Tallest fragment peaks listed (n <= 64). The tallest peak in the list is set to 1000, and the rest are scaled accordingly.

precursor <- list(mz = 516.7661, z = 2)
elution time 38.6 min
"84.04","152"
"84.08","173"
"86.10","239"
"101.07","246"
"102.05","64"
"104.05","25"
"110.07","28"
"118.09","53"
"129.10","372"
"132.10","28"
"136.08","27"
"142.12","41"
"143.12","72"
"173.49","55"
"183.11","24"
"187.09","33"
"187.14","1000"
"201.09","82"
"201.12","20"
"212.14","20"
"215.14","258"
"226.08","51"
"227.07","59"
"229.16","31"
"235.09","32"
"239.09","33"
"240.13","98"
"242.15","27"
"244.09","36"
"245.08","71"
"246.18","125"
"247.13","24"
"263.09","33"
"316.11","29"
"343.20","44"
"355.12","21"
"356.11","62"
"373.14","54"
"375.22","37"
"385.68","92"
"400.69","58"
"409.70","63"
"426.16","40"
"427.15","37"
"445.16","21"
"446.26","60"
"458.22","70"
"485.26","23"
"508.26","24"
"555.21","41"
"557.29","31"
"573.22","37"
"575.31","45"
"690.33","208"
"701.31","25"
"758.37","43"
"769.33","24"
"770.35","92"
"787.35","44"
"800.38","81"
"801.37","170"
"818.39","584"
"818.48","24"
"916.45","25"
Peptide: TLQDEAEKV - secure, 99%
Chemical formula: C43H73N11O18; Calculated mass: 1031.5135 Da; Precursor mass error: +4.0 ppm; Share of listed intensity explained: 73%; Bonds covered: 7 of 8; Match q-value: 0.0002; Source protein: N-alpha-acetyltransferase 35, NatC auxiliary subunit (NAA35, Q5VZE5)
Ions assigned:
"84.04","152" (immonium E-H2O)
"84.08","173" (immonium K-NH3)
"86.10","239" (immonium L/I)
"101.07","246" (immonium Q)
"102.05","64" (immonium E)
"104.05","25" (?)
"110.07","28" (?)
"118.09","53" (y1)
"129.10","372" (?)
"132.10","28" (?)
"136.08","27" (?)
"142.12","41" (?)
"143.12","72" (?)
"173.49","55" (?)
"183.11","24" (?)
"187.09","33" (?)
"187.14","1000" (a2)
"201.09","82" (int(EA))
"201.12","20" (?)
"212.14","20" (?)
"215.14","258" (b2)
"226.08","51" (?)
"227.07","59" (int(DE-H2O))
"229.16","31" (y2-NH3)
"235.09","32" (?)
"239.09","33" (?)
"240.13","98" (?)
"242.15","27" (int(LQ))
"244.09","36" (int(QD))
"245.08","71" (int(DE))
"246.18","125" (y2)
"247.13","24" (?)
"263.09","33" (?)
"316.11","29" (int(DEA))
"343.20","44" (b3)
"355.12","21" (int(QDE-H2O))
"356.11","62" (?)
"373.14","54" (int(QDE))
"375.22","37" (y3)
"385.68","92" (?)
"400.69","58" (y7-H2O^2)
"409.70","63" (y7^2)
"426.16","40" (?)
"427.15","37" (?)
"445.16","21" (int(DEAE))
"446.26","60" (y4)
"458.22","70" (b4)
"485.26","23" (?)
"508.26","24" (prec-NH3^2)
"555.21","41" (?)
"557.29","31" (y5-H2O)
"573.22","37" (?)
"575.31","45" (y5)
"690.33","208" (y6)
"701.31","25" (?)
"758.37","43" (?)
"769.33","24" (?)
"770.35","92" (?)
"787.35","44" (b7)
"800.38","81" (y7-H2O)
"801.37","170" (y7-NH3)
"818.39","584" (y7)
"818.48","24" (?)
"916.45","25" (?)

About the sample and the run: The sample analysed here came from Homo sapiens. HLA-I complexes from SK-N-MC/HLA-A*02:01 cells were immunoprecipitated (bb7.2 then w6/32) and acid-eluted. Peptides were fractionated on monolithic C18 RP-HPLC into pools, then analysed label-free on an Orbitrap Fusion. Sample conditions: run type: fraction series; strain: SK-N-MC expressing HLA-A*02:01; material: cells; health: Ewing sarcoma; treatment: interferon gamma; dose: 100 IU/mL; time: 24 h; extract: HLA class I peptides (bb7.2 immunoprecipitation); fraction: 2. These peptides were analyzed without prior protease digestion. Note that the data were acquired on Orbitrap Fusion with HCD fragmentation.